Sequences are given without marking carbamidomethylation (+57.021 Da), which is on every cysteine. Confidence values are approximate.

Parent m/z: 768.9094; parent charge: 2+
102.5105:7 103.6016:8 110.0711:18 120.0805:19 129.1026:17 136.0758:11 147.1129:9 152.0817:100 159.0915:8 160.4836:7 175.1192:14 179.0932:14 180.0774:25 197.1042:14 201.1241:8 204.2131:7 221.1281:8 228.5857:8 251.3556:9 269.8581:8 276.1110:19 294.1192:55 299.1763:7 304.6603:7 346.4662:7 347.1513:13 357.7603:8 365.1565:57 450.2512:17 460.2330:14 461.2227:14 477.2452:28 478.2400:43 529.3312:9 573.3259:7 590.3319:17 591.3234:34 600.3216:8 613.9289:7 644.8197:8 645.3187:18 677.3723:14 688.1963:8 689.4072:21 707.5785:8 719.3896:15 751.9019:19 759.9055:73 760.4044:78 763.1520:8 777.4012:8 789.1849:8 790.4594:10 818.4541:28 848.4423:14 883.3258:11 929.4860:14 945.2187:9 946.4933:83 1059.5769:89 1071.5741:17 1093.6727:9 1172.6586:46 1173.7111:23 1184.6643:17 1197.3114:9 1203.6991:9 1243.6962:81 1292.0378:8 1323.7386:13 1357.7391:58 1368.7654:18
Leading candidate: (+42.01)-HNALIQEVISQSR (99%)
Elemental formula: C65H109N21O22
Calculated mass: 1535.8056 Da
Cleavages seen: 9 of 12
Fragment annotation: 152.0817 [a1+], 1059.5769 [y9+], 946.4933 [y8+], 1243.6962 [y11+], 760.4044 [p-NH3++], 759.9055 [p-H2O++], 1357.7391 [y12+], 365.1565 [b3+], 294.1192 [b2+], 1172.6586 [y10+], 478.2400 [b4+], 591.3234 [b5+], 477.2452 [y4+], 180.0774 [b1+], 276.1110 [b2-H2O+], 110.0711 [H immonium], 590.3319 [y5+], 719.3896 [b6+], 929.4860 [b8-H2O+], 175.1192 [y1+], 460.2330 [b4-H2O+], 347.1513 [b3-H2O+], 201.1241 [int IS]

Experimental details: Organism: Homo sapiens. The proteins had been digested by trypsin. Note that fragmentation was by HCD.